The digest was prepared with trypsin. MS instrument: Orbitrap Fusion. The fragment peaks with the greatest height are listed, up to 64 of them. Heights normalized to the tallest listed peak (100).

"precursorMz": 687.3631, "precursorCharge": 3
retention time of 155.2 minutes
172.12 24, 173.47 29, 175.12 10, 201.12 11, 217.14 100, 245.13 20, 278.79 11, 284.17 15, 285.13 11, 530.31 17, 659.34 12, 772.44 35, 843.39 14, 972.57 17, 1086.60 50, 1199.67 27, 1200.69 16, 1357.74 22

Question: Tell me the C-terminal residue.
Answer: K (lysine).

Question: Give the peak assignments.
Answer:
y2	284.17
y4	530.31
y5	659.34
y6	772.44
y8	972.57
y9	1086.60
y10	1199.67
y12	1357.74
b2	245.13
b8-H2O	843.39
a2	217.14
internal SL	201.12
internal FH	285.13

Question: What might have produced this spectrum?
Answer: MLTDLESAINSLIEVFHK
Confidence: high, 99%

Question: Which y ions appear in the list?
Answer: y2, y4, y5, y6, y8, y9, y10 and y12.

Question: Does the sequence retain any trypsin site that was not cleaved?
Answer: Missed sites: 0.